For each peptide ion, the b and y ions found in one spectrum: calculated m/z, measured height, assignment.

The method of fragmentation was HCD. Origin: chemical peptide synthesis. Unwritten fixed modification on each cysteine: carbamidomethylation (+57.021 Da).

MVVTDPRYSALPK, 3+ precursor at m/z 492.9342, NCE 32
147.113 113 y1
231.116 263 b2
244.166 523 y2
330.185 44 b3
357.250 26 y3
466.272 999 y8^2+
574.309 60 y10^2+
623.843 250 y11^2+
673.377 89 y12^2+
931.536 42 y8

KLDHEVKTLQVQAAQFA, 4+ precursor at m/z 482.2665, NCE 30
237.123 999 y2
242.186 40 b2
312.161 40 b5^2+
357.213 79 b3
361.695 35 b6^2+
365.182 24 y3
398.228 43 b10^3+
431.250 120 b11^3+
473.937 690 b12^3+
476.267 54 b8^2+
494.272 53 b4
497.616 860 b13^3+
521.295 103 b14^3+
532.809 38 b9^2+
596.838 215 b10^2+
623.315 75 b5
646.372 371 b11^2+
710.401 450 b12^2+
722.383 132 b6
745.920 849 b13^2+
781.438 551 b14^2+
845.468 140 b15^2+
1192.668 17 b10

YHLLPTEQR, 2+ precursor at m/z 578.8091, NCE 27
175.119 17 y1
301.130 919 b2
303.178 103 y2
414.214 630 b3
432.220 4 y3
497.277 384 y8^2+
527.298 219 b4
533.268 14 y4
630.321 839 y5
725.398 5 b6
743.405 544 y6
854.441 19 b7
856.489 999 y7
982.499 5 b8
993.548 5 y8

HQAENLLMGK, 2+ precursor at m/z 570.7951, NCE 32
147.113 445 y1
204.134 999 y2
266.125 779 b2
290.627 36 b5^2+
335.175 880 y3
337.162 102 b3
347.169 103 b6^2+
403.711 53 b7^2+
448.259 241 y4
466.204 84 b4
502.266 35 y9^2+
580.247 293 b5
675.386 395 y6
693.331 719 b6
804.428 343 y7
806.416 558 b7
875.466 750 y8
937.456 185 b8
994.477 51 b9
1003.524 343 y9

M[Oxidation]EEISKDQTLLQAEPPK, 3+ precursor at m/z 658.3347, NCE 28
147.113 152 y1
171.113 66 y3^2+
244.166 138 y2
277.085 253 b2
341.218 999 y3
391.724 50 y7^2+
406.128 279 b3
470.261 77 y4
489.216 56 b8^2+
519.212 118 b4
539.740 205 b9^2+
541.298 244 y5
596.282 147 b10^2+
606.244 52 b5
652.824 100 b11^2+
669.357 563 y6
716.853 80 b12^2+
727.896 313 y13^2+
752.372 105 b13^2+
782.441 491 y7
784.438 332 y14^2+
848.959 362 y15^2+
895.525 104 y8
913.481 156 y16^2+
996.572 129 y9
1078.472 117 b9
1191.556 96 b10

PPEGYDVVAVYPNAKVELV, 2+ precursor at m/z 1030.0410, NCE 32
195.113 24 b2
231.170 22 y2
324.155 132 b3
381.177 81 b4
544.240 173 b5
587.376 123 y5
658.413 37 y6
659.267 486 b6
758.336 342 b7
850.438 790 b16^2+
857.404 523 b8
869.509 276 y8
914.959 699 b17^2+
928.441 539 b9
971.501 157 b18^2+
1027.510 999 b10
1032.572 187 y9
1190.573 825 b11
1202.678 88 y11
1472.706 115 b14

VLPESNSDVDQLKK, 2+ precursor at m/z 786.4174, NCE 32
147.113 39 y1
213.160 72 b2
275.208 63 y2
310.213 4 b3
388.292 25 y3
439.255 2 b4
466.756 2 y8^2+
516.350 75 y4
523.777 5 y9^2+
526.287 3 b5
567.293 56 y10^2+
631.377 54 y5
631.815 42 y11^2+
640.330 4 b6
680.341 999 y12^2+
730.446 63 y6
736.883 52 y13^2+
845.473 41 y7
932.505 65 y8
1046.548 54 y9
1133.580 212 y10
1262.622 64 y11
1359.675 171 y12

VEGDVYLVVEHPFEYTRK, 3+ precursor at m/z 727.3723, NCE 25
147.113 149 y1
229.118 566 b2
286.140 83 b3
401.167 189 b4
500.235 66 b5
653.333 147 y10^2+
696.367 80 y5
702.867 167 y11^2+
759.409 224 y12^2+
776.383 57 b7
840.941 410 y13^2+
890.475 238 y14^2+
940.489 173 y7
947.989 122 y15^2+
976.499 999 y16^2+
1041.021 308 y17^2+

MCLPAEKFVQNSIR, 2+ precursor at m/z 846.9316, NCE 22
175.119 80 y1
292.078 293 b2
375.235 75 y3
405.162 187 b3
617.337 74 y5
644.854 999 y11^2+
701.396 284 y12^2+
716.405 79 y6
781.411 125 y13^2+
863.473 169 y7
991.568 145 y8
1076.527 86 b9
1120.611 82 y9
1288.701 640 y11

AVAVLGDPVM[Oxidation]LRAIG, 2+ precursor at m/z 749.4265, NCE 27
171.113 279 b2
189.123 12 y2
242.150 813 b3
341.218 733 b4
416.262 66 y4
436.755 88 y8^2+
454.302 223 b5
494.268 23 y9^2+
511.324 59 b6
522.779 14 y10^2+
529.346 45 y5
579.321 114 y11^2+
619.850 19 b12^2+
626.351 107 b7
628.855 75 y12^2+
655.368 51 b13^2+
664.374 50 y13^2+
676.381 54 y6
711.911 21 b14^2+
775.449 24 y7
822.472 12 b9
872.502 741 y8
969.507 92 b10
987.529 193 y9
1044.551 999 y10
1082.591 38 b11
1157.635 643 y11
1238.693 13 b12
1256.703 82 y12
1309.730 11 b13
1327.740 68 y13